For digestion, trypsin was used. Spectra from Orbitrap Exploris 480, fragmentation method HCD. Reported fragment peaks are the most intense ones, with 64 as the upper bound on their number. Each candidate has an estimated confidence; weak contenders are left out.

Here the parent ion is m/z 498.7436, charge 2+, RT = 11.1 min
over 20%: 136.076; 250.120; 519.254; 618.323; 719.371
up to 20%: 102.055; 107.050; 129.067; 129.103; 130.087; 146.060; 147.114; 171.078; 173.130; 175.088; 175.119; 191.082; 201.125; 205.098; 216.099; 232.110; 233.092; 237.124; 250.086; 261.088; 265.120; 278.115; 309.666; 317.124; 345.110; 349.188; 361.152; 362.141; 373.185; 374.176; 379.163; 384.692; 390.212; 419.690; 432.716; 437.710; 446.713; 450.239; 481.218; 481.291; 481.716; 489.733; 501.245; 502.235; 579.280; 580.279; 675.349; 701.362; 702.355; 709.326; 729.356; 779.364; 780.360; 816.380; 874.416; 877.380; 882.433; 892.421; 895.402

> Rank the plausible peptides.
  NYTVENTR [0.99]

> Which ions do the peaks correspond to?
175.119 y1, 390.212 y3, 519.254 y4, 618.323 y5, 309.666 y5(2+), 719.371 y6, 882.433 y7, 278.115 b2, 379.163 b3, 373.185 y3-NH3, 501.245 y4-H2O, 701.362 y6-H2O, 432.716 y7-H2O(2+), 261.088 b2-NH3, 361.152 b3-H2O, 362.141 b3-NH3, 250.120 a2, 489.733 parent-H2O(2+), 173.130 int. TV-CO, 201.125 int. TV, 216.099 int. NT, 237.124 int. YT-CO, 265.120 int. YT, 102.055 Imm-E, 136.076 Imm-Y